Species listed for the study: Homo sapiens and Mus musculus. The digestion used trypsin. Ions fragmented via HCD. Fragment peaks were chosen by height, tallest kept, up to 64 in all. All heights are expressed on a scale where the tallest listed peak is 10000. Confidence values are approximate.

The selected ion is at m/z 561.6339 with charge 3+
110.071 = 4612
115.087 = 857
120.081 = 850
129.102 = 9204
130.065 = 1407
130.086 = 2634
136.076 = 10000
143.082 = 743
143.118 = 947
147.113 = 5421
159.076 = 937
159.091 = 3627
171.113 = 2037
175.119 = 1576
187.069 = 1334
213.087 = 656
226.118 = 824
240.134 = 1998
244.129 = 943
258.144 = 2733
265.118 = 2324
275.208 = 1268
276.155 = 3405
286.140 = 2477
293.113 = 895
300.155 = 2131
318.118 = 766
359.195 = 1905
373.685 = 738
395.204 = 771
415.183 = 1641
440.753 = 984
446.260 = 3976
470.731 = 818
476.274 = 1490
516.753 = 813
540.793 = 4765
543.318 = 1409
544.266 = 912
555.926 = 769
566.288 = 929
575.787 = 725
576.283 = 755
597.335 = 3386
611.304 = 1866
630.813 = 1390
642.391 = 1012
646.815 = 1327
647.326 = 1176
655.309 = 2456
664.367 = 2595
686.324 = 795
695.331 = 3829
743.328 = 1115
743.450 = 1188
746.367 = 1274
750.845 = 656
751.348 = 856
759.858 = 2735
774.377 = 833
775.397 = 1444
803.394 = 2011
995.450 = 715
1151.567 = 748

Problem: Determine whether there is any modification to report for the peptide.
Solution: Nope.

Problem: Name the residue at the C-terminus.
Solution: Residue: lysine (K).

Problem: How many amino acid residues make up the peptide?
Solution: 15 residues in total.

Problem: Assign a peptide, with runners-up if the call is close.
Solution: RSSVLVTHAELMPDK - 99%

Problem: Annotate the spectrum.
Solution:
m/z 129.10: y1-H2O
m/z 147.11: y1
m/z 540.79: b10^2
m/z 110.07: imm H
m/z 597.34: b11^2
m/z 130.09: y1-NH3
m/z 803.39: y7
m/z 359.20: y3
m/z 476.27: b9^2
m/z 543.32: b5
m/z 743.45: b7
m/z 642.39: b6
m/z 440.75: b8^2
m/z 244.13: y2-H2O
m/z 470.73: y8^2